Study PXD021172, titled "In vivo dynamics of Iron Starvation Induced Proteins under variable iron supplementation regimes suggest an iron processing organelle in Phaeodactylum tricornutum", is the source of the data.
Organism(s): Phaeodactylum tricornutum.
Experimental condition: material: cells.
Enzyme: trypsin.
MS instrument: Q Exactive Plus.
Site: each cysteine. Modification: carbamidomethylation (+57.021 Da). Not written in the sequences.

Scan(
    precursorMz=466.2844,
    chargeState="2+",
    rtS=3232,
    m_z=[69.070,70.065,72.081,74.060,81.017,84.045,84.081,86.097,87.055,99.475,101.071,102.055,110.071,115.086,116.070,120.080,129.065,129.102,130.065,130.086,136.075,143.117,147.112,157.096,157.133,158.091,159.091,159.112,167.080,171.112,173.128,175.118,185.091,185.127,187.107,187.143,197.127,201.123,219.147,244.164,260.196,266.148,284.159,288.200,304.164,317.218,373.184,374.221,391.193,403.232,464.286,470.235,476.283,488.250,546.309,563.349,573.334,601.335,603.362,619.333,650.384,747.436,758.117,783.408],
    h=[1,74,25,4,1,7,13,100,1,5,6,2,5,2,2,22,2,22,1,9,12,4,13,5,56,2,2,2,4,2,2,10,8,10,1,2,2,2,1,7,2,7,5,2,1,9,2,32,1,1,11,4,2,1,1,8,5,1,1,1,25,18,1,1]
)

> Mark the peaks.
y1 +K: 147.112
y2 +L: 260.196
y3 +G: 317.218
y4 +F: 464.286
y5 +V: 563.349
y6 +S: 650.384
y7 +P: 747.436
y7^2+: 374.221
b2 +AL: 185.127
y1-H2O: 129.102
y1-NH3: 130.086
a2: 157.133
internal GL-CO: 143.117
internal PS-CO: 157.096
internal SV-CO: 159.112
internal PS-H2O: 167.080
internal GL: 171.112
internal PS: 185.091
internal SV: 187.107
internal PSV-H2O: 266.148
internal PSV: 284.159
internal VFG: 304.164
internal SVFG: 391.193
internal PSVFG: 488.250
internal PSVFGL: 601.335
Imm-P: 70.065
Imm-V: 72.081
Imm-K-NH3: 84.081
Imm-L/I: 86.097
Imm-F: 120.080

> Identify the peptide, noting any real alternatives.
ALPSVFGLK, probability 99%

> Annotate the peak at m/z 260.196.
m/z 260.196 represents y2, namely the last 2 residues (LK), charge 1+.

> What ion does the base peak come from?
The peak at m/z 86.097 is the ion Imm-L/I, which here means the immonium ion of leucine or isoleucine.